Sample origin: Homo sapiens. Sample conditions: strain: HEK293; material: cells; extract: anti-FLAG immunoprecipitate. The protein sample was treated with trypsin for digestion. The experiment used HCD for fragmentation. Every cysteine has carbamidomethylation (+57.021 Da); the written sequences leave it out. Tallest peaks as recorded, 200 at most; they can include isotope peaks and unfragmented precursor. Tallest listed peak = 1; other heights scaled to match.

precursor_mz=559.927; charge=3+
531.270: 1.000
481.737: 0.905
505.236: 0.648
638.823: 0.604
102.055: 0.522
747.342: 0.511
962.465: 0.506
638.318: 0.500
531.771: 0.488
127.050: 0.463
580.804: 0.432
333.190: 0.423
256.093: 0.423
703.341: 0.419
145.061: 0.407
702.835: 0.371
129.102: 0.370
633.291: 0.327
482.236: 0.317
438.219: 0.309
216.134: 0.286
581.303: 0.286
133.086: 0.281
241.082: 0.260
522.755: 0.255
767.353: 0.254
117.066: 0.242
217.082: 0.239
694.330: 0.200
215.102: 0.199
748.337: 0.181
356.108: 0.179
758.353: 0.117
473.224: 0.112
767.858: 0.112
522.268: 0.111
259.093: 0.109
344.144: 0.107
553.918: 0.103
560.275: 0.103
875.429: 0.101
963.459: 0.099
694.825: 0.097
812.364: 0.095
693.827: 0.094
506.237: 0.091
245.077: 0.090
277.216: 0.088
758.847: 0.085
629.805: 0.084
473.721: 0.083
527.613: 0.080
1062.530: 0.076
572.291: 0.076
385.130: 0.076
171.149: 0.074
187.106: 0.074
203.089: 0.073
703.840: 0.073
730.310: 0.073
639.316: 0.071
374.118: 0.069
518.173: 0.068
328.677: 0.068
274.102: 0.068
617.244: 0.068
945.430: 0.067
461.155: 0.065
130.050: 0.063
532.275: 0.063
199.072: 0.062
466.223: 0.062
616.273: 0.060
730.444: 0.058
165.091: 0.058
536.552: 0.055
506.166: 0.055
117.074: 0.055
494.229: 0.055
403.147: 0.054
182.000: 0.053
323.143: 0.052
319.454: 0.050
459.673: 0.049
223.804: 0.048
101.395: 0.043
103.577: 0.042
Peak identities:
- immonium E, 102.055
- a2, 117.066
- b2-H2O, 127.050
- b2, 145.061
- internal VS, 187.106
- internal SE-H2O, 199.072
- internal DV, 215.102
- internal SK, 216.134
- internal SE, 217.082
- internal EE-H2O, 241.082
- internal ED, 245.077
- b3-H2O, 256.093
- internal EE, 259.093
- b3, 274.102
- y3, 333.190
- internal EDV, 344.144
- internal EED-H2O, 356.108
- internal EED, 374.118
- b4-H2O, 385.130
- b4, 403.147
- y8^2+, 438.219
- internal SEED, 461.155
- b9^2+, 466.223
- y9-NH3^2+, 473.224
- y9-NH3^2+ M+1, 473.721
- y9^2+, 481.737
- y9^2+ M+1, 482.236
- y5, 505.236
- y5 M+1, 506.237
- b5, 518.173
- y10-H2O^2+, 522.268
- y10-NH3^2+, 522.755
- y10^2+, 531.270
- y10^2+ M+1, 531.771
- y10^2+ M+2, 532.275
- prec-H2O^3+, 553.918
- y11-NH3^2+, 572.291
- y11^2+, 580.804
- y11^2+ M+1, 581.303
- y6-NH3, 616.273
- b6, 617.244
- y12-NH3^2+, 629.805
- y6, 633.291
- y12^2+, 638.318
- y12^2+ M+1, 638.823
- y13-H2O^2+, 693.827
- y13-NH3^2+, 694.330
- y13-NH3^2+ M+1, 694.825
- y13^2+, 702.835
- y13^2+ M+1, 703.341
- y13^2+ M+2, 703.840
- y7-NH3, 730.310
- y7, 747.342
- y14-H2O^2+, 758.353
- y14^2+, 767.353
- y14^2+ M+1, 767.858
- y8, 875.429
- y9-NH3, 945.430
- y9, 962.465
Putative peptide: GSEEDVVSKNQGDSAR
Confidence: 0.99
Modifications: none
Theoretical neutral mass: 1676.7602 Da
Share of listed intensity explained: 85%
Backbone bonds with an ion: 11 of 15
Organism: Homo sapiens
Order not shown by the fragments: G1-S2, G12-D13, S14-R16